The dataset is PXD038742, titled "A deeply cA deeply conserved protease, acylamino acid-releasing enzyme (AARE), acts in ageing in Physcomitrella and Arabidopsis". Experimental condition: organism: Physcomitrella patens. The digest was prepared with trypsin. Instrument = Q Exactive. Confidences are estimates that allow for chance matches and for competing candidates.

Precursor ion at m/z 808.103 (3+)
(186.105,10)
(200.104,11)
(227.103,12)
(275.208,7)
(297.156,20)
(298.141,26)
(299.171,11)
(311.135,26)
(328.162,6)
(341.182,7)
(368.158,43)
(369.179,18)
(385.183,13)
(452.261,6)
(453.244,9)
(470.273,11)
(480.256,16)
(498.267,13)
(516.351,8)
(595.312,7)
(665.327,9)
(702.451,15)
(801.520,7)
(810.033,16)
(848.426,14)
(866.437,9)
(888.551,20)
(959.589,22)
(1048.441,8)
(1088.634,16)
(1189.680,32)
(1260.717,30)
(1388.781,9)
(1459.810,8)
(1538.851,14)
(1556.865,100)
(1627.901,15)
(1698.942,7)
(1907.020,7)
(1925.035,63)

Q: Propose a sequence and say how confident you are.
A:
* QAQGIPEAAPAQATEASVSVAAVKK 99%

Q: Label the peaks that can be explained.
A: y2 275.208 | y5 516.351 | y7 702.451 | y8 801.520 | y9 888.551 | y10 959.589 | y11 1088.634 | y12 1189.680 | y13 1260.717 | y14 1388.781 | y15 1459.810 | y16 1556.865 | y17 1627.901 | y18 1698.942 | y20 1925.035 | b2 200.104 | b3 328.162 | b4 385.183 | b5 498.267 | b9 866.437 | y16-18 1538.851 | y20-18 1907.020 | b3-17 311.135 | b4-17 368.158 | b5-18 480.256 | b9-18 848.426 | a5 470.273 | int PE 227.103 | int PAQ 297.156 | int PEA 298.141 | int QGI 299.171 | int PEAA 369.179

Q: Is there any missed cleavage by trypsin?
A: 1: after K24.

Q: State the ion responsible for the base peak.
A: The ion y16 gives the peak at m/z 1556.865; it corresponds to the last 16 residues (PAQATEASVSVAAVKK), charge 1+.

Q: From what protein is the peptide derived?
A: Ribosomal protein L19 (LOC112292625, A9SIX0, Physcomitrium patens), residues 181 to 205.